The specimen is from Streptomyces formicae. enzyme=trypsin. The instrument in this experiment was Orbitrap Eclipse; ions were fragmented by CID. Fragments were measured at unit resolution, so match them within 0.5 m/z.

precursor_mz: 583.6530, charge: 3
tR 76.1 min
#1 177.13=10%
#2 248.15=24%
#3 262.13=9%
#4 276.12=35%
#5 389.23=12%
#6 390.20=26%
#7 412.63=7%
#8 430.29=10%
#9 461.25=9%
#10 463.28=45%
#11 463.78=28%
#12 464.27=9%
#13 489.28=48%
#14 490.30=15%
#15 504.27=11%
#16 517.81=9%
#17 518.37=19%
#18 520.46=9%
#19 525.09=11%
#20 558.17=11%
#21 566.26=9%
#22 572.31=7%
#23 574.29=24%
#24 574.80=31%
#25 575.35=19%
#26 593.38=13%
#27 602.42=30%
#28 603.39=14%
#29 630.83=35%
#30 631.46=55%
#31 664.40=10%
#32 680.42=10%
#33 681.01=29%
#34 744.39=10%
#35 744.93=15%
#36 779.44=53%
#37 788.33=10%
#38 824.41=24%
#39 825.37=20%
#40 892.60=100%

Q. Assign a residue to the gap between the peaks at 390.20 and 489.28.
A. The peaks are 99.08 apart, matching valine (V) with residue mass 99.07.

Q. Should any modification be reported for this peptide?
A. The answer is no.

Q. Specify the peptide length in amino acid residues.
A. It has 16 residues.

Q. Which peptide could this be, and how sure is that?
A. VHWSADGAPLLLVQSR (confident, 99%)

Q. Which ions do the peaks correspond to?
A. {"y2": 262.13, "y3": 390.20, "b8(2+)": 412.63, "b9(2+)": 461.25, "y8(2+)": 463.28, "y4": 489.28, "y4 M+1": 490.30, "b10(2+)": 517.81, "b11(2+)": 574.80, "y5": 602.42, "y5 M+1": 603.39, "b12(2+)": 630.83, "b13(2+)": 680.42, "b14(2+)": 744.39, "b15(2+)": 788.33, "b8": 824.41}

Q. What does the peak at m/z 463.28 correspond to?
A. Identity of m/z 463.28: y8(2+) - the last 8 residues (PLLLVQSR), charge 2+.

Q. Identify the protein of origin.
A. Putative peptidase (KY5_5229c, A0A291QFF3), residues 287 to 302.

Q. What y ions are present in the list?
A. y2, y3, y4, y5 and y8.

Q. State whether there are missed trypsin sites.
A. Missed cleavages: none.